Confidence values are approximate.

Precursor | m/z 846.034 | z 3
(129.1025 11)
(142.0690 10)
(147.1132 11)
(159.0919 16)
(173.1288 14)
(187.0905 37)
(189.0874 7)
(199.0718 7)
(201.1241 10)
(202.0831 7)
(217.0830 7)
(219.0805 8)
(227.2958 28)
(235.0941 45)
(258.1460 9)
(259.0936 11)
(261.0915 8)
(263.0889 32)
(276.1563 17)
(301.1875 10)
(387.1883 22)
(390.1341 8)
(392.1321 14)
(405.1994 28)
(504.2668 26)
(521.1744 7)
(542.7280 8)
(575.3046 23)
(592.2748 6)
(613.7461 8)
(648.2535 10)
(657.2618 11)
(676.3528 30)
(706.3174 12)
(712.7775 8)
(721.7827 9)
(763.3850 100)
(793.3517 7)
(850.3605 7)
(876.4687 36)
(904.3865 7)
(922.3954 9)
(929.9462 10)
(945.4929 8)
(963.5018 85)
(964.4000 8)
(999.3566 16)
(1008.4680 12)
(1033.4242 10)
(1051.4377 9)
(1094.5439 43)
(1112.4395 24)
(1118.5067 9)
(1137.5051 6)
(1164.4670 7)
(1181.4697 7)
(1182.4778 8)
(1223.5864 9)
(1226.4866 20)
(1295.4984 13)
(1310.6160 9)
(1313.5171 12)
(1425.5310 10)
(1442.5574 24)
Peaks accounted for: y1+ +K at 147.11, y2+ +E at 276.16, y3+ +E at 405.20, y4+ +V at 504.27, y5+ +A at 575.30, y6+ +T at 676.35, y7+ +S at 763.39, y8+ +L at 876.47, y9+ +S at 963.50, y10+ +M at 1094.54, y11+ +E at 1223.59, y12+ +S at 1310.62, y18++ at 1008.47, y20++ +EE at 1137.51, b2+ +MM at 263.09, b3+ +E at 392.13, b4+ +E at 521.17, b8+ at 999.36, b9+ +L at 1112.44, b10+ +N at 1226.49, b10++ at 613.75, b11+ +S at 1313.52, b11++ at 657.26, b12+ +E at 1442.56, b12++ at 721.78, y1-H2O+ at 129.10, y2-H2O+ at 258.15, y3-H2O+ at 387.19, y9-H2O+ at 945.49, b11-H2O+ at 1295.50, b11-H2O++ at 648.25, b12-NH3+ at 1425.53, b12-H2O++ at 712.78, a2+ at 235.09, internal SL-CO at 173.13, internal ST at 189.09, internal SE-H2O at 199.07, internal SL at 201.12, internal NS at 202.08, internal SE at 217.08, internal MS at 219.08, internal EE at 259.09, internal ME at 261.09, internal MEE at 390.13, internal PHDEL at 592.27, internal PHDELN at 706.32
Sequence: MMEEPHDELNSEMSLSTAVEEK
ID confidence: 99%
PTMs: none
Molecular formula: C103H166N26O42S3
Matched intensity: 81%
Cleavages seen: 17 of 21
Order not shown by the fragments: P5-E8

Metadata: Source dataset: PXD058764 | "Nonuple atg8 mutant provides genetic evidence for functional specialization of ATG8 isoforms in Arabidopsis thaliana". The sample was obtained from Arabidopsis thaliana. Conditions of this sample: strain: Col-0; material: seedlings, 7-day-old; extract: streptavidin pull-down of biotinylated proteins, on-bead trypsin digest. Proteins were subjected to digestion with trypsin. Instrument: Orbitrap Exploris 480 (fragmentation by HCD).